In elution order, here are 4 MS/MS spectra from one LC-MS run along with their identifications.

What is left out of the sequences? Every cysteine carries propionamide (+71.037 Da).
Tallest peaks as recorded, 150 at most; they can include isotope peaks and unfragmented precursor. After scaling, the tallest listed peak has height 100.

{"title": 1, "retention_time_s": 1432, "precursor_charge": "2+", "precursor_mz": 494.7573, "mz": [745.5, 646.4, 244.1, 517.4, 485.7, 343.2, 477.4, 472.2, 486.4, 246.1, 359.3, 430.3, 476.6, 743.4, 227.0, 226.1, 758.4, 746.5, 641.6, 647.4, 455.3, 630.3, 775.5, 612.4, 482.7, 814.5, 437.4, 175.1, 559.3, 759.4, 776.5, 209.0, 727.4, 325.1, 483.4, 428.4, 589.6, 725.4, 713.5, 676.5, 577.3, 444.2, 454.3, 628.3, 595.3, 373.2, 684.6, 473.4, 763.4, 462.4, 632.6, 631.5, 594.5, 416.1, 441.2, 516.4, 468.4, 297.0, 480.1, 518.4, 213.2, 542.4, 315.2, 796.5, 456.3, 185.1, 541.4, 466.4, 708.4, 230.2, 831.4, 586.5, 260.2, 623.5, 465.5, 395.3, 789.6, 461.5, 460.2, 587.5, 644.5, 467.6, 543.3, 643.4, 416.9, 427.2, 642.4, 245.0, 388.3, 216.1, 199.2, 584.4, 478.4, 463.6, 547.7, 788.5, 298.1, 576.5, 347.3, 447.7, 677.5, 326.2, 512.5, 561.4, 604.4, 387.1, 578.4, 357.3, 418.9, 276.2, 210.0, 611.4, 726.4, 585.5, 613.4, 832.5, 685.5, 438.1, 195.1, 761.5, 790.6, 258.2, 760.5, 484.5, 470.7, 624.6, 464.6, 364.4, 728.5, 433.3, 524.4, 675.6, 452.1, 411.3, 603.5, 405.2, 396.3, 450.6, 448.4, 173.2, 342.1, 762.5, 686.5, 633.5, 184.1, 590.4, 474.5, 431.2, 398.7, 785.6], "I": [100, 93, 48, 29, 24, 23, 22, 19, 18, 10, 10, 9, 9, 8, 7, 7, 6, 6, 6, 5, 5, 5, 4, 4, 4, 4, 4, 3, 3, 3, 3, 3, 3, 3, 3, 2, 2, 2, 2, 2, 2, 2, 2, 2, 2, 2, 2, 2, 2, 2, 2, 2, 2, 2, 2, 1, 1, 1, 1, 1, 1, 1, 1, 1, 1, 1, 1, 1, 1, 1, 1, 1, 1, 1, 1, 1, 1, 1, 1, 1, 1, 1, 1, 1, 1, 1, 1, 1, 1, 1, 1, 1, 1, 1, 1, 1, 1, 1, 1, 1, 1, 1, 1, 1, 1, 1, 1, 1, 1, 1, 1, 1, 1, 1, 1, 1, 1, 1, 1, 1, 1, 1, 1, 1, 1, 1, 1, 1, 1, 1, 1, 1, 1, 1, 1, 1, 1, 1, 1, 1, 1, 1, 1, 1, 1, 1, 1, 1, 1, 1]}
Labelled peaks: y1 175.1; y2 246.1; y3 359.3; y4 430.3; y5 517.4; y6 646.4; y7 745.5; y8++ 437.4; b2 244.1; b3 343.2; b4 472.2; b5 559.3; b6 630.3; b7 743.4; b8 814.5; y7-H2O 727.4; b2-H2O 226.1; b2-NH3 227.0; b3-H2O 325.1; b4-H2O 454.3; b4-NH3 455.3; b6-H2O 612.4; b7-H2O 725.4; prec-H2O++ 485.7; y4 13C 431.2; b4-NH3 13C 456.3; y5 13C 518.4; b6-H2O 13C 613.4; b6 13C 631.5; y6 13C 647.4; b7-H2O 13C 726.4; y7-H2O 13C 728.5; y7 13C 746.5
Match: DQVESAIAR
Estimated confidence: confident
Modifications: none
Precursor error: +1.5 ppm
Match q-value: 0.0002
Precursor neutral mass: 987.500 Da
Residues the ladder does not order: none

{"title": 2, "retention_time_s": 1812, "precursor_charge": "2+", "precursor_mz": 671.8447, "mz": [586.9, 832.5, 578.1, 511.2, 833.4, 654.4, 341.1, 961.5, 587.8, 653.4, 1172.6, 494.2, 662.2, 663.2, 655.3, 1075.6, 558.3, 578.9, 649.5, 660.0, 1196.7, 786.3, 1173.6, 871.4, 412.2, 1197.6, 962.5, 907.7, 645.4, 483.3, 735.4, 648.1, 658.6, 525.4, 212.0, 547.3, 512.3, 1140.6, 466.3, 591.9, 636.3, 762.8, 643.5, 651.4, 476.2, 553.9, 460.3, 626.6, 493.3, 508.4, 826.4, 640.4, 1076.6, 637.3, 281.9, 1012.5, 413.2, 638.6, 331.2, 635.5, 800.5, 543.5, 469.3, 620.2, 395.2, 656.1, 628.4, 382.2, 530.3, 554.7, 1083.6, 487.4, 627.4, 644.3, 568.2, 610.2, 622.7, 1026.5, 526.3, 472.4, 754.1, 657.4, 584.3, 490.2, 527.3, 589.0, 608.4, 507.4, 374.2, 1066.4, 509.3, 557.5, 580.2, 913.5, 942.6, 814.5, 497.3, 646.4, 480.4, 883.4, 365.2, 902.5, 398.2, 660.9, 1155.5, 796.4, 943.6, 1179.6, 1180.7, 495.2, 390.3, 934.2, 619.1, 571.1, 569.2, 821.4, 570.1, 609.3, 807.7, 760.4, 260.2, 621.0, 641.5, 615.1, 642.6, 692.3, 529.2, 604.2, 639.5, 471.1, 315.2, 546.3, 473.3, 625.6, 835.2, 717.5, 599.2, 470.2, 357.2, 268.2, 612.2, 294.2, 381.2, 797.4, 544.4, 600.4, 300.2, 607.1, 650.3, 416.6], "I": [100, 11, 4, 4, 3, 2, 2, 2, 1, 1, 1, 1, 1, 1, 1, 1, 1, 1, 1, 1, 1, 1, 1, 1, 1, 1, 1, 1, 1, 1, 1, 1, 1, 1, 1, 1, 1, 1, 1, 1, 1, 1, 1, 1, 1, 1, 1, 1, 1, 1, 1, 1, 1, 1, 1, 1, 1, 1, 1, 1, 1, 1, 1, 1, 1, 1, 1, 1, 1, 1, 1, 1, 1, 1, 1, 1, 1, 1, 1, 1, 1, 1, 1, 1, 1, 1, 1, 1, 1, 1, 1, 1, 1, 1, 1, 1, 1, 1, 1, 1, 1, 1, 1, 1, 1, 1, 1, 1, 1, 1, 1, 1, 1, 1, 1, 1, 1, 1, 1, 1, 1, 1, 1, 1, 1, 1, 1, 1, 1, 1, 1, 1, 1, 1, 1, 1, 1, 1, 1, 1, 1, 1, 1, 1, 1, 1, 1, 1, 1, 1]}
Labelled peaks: y8 832.5; y11++ 586.9; b5 511.2; b5 13C 512.3; y8 13C 833.4
Match: GLPNEPSTSEALK
Estimated confidence: fairly confident
Modifications: none
Precursor error: -2.1 ppm
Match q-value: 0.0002
Precursor neutral mass: 1341.675 Da
Residues the ladder does not order: G1-L2, P3-E5, P6-K13

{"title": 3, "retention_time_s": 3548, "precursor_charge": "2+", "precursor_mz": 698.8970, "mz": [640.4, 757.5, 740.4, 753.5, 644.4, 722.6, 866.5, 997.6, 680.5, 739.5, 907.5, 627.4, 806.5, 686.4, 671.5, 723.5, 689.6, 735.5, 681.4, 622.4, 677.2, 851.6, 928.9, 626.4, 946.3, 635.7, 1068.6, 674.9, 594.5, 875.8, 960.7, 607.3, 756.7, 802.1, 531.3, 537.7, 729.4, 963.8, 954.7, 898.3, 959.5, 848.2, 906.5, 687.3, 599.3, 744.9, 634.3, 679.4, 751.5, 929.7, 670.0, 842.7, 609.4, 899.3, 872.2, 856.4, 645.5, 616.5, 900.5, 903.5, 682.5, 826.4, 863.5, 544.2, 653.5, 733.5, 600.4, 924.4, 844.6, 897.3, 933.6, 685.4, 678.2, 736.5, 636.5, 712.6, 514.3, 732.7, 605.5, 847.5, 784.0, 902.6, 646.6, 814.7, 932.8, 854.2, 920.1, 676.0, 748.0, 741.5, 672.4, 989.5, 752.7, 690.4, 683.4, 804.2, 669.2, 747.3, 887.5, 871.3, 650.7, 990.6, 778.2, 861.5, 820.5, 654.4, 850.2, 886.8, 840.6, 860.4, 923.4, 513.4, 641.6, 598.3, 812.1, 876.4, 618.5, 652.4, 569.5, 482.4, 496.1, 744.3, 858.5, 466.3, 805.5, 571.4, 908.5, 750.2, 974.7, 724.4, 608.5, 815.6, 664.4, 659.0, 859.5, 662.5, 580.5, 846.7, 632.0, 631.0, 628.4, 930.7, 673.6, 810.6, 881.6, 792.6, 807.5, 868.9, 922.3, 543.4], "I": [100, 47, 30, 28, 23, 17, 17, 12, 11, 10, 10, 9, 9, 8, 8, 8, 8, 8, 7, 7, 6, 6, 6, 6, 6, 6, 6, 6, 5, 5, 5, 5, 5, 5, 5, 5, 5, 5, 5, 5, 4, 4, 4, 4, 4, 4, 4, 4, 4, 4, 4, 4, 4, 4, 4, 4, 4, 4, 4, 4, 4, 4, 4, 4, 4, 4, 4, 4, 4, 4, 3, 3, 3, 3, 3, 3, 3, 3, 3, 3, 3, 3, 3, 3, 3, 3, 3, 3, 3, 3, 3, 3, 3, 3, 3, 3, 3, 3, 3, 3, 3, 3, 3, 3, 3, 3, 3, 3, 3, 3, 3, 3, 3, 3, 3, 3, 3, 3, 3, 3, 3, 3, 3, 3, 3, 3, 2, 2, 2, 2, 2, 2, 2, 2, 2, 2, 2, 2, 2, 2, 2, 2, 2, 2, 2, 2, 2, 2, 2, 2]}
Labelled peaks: y5 543.4; y6 640.4; y7 753.5; y8 866.5; y9 997.6; y10 1068.6; b6 644.4; b7 757.5; b6-NH3 627.4; b7-H2O 739.5; b7-NH3 740.4; b6-NH3 13C 628.4; y6 13C 641.6; b6 13C 645.5; b7-NH3 13C 741.5
Match: TNLAMLIPPEGLK
Estimated confidence: confident
Modifications: none
Precursor error: -0.1 ppm
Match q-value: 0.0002
Precursor neutral mass: 1395.779 Da
Residues the ladder does not order: T1-L3, P9-K13

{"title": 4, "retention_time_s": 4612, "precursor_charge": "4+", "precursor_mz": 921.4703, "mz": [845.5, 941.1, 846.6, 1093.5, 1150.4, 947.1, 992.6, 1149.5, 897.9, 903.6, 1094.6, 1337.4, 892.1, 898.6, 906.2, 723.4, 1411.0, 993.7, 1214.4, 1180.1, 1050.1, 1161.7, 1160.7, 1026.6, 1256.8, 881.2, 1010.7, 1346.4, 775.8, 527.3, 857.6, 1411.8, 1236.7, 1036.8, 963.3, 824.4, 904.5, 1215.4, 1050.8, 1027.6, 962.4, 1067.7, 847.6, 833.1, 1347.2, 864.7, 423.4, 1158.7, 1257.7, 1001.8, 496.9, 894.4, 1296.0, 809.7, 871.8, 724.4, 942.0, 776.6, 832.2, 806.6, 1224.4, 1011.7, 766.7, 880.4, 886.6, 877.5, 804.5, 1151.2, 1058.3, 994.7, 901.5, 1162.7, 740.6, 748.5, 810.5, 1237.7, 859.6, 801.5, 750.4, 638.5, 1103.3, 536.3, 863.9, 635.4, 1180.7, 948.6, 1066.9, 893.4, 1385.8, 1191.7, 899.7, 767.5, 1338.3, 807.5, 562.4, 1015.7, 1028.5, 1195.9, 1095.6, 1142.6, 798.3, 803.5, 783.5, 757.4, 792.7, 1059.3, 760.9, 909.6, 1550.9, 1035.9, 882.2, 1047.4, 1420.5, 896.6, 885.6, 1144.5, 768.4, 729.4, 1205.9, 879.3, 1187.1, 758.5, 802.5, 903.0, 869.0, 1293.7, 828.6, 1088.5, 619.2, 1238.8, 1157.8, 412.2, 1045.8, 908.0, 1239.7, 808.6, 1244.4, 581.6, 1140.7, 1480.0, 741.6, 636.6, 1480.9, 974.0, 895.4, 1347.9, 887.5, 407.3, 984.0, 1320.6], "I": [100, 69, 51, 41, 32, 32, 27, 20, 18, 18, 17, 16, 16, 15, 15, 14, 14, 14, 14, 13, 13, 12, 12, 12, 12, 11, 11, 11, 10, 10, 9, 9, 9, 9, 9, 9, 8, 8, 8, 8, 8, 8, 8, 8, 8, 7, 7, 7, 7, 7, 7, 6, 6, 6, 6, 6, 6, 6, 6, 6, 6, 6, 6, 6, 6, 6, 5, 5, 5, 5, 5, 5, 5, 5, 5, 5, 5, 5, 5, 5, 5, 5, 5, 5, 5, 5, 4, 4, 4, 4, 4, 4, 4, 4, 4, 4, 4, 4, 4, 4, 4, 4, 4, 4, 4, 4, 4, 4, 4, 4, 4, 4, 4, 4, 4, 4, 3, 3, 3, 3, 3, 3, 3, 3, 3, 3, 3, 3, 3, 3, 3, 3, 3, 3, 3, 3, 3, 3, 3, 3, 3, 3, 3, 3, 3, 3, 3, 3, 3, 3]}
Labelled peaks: y3 407.3; y4 536.3; y5 635.4; y6 748.5; y7 845.5; y8 992.6; y10 1256.8; y11 1385.8; y16++ 1010.7; b5 412.2; b6 527.3; b8 723.4; b9 824.4; b11 1026.6; b13 1236.7; b14 1293.7; b17 1550.9; b17++ 775.8; b19++ 906.2; b23++ 1149.5; b24++ 1214.4; b26++ 1346.4; b26-H2O++ 1337.4; b27-H2O++ 1411.0; b22++ or y9 1093.5; b8 13C 724.4; y7 13C 846.6; y8 13C 993.7; b11 13C 1027.6; b13 13C 1237.7; y10 13C 1257.7
Match: SVGPADPVTSDPLGGEALM[+15.9949]IFNIEYTFPIVEFIK
Estimated confidence: confident
Modifications: oxidation on M19
Precursor error: -0.2 ppm
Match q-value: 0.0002
Precursor neutral mass: 3681.852 Da
Residues the ladder does not order: S1-A5, P7-V8, S10-D11, P12-L13, G15-A17, I20-I23, Y25-T26, F32-K34

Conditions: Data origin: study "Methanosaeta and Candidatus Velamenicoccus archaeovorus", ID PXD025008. Cleaved with trypsin. Spectra were acquired by CID fragmentation; the instrument was LTQ Orbitrap Velos. Fragment masses are of low resolution, good to about 0.5 m/z.